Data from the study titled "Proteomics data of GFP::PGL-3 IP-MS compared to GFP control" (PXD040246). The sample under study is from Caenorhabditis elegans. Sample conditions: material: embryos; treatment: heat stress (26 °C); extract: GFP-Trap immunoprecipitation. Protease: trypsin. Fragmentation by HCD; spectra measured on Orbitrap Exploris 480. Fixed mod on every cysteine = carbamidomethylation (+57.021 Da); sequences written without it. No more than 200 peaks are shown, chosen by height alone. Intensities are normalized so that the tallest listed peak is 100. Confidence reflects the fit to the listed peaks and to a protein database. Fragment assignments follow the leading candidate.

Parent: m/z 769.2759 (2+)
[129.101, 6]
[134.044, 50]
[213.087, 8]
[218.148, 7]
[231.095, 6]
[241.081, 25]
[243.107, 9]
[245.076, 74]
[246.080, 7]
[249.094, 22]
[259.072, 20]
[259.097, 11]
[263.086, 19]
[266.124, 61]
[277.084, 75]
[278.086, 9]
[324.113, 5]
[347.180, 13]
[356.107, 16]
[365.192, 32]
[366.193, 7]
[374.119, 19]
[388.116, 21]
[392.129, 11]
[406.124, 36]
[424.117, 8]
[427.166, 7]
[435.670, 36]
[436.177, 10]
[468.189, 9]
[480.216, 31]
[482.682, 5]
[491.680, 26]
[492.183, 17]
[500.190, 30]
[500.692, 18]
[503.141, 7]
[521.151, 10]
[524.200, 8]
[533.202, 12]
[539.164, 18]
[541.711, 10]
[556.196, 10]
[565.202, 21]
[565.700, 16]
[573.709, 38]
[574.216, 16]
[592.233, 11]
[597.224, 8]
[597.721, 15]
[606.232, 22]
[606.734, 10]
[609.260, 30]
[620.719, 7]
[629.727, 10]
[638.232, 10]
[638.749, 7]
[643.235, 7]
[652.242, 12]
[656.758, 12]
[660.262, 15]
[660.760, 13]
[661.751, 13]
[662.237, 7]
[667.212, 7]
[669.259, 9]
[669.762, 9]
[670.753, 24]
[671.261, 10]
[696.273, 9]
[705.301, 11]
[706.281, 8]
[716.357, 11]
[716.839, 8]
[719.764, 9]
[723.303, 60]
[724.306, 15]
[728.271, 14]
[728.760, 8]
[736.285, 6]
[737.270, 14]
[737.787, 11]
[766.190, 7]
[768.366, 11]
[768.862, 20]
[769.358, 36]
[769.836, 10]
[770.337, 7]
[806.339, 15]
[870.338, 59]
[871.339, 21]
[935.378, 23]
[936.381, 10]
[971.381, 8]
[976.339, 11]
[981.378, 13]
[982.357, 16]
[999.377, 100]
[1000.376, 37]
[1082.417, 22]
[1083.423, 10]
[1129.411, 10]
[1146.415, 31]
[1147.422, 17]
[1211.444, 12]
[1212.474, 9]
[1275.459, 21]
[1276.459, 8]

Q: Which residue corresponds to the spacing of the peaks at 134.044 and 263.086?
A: The spacing comes out at 129.042. That corresponds to glutamate (E), residue mass 129.043.

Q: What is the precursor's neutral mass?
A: The calculation (m/z − 1.00728) × 2 returns 1536.537 Da.

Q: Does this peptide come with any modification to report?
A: Yes. Mods: oxidation on M7 and oxidation on M9.

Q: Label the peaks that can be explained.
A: 134.04 (y1); 263.09 (y2); 392.13 (y3); 539.16 (y4); 266.12 (b2); 365.19 (b3); 480.22 (b4); 609.26 (b5); 723.30 (b6); 870.34 (b7); 435.67 (b7(2+)); 999.38 (b8); 500.19 (b8(2+)); 1146.42 (b9); 573.71 (b9(2+)); 1275.46 (b10); 638.23 (b10(2+)); 245.08 (y2-H2O); 374.12 (y3-H2O); 521.15 (y4-H2O); 249.09 (b2-NH3); 347.18 (b3-H2O); 592.23 (b5-NH3); 706.28 (b6-NH3); 806.34 (b7-CH4SO); 935.38 (b8-CH4SO); 981.38 (b8-H2O); 982.36 (b8-NH3); 491.68 (b8-NH3(2+)); 1082.42 (b9-CH4SO); 565.20 (b9-NH3(2+)); 971.38 (a8); 737.27 (p-CH4SO(2+)); 259.07 (M(ox)E-H2O internal); 277.08 (M(ox)E internal); 388.12 (EM(ox)E-H2O internal); 406.12 (EM(ox)E internal); 424.12 (M(ox)EM(ox) internal); 246.08 (y2-H2O 13C); 278.09 (M(ox)E internal 13C); 366.19 (b3 13C); 436.18 (b7(2+) 13C); 492.18 (b8-NH3(2+) 13C); 500.69 (b8(2+) 13C); 565.70 (b9-NH3(2+) 13C); 724.31 (b6 13C); 871.34 (b7 13C); 936.38 (b8-CH4SO 13C); 1000.38 (b8 13C); 1083.42 (b9-CH4SO 13C); 1147.42 (b9 13C); 1276.46 (b10 13C)

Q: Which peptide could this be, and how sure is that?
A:
1. HQVDENM(ox)EM(ox)EED: 99%

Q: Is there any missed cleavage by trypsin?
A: Zero.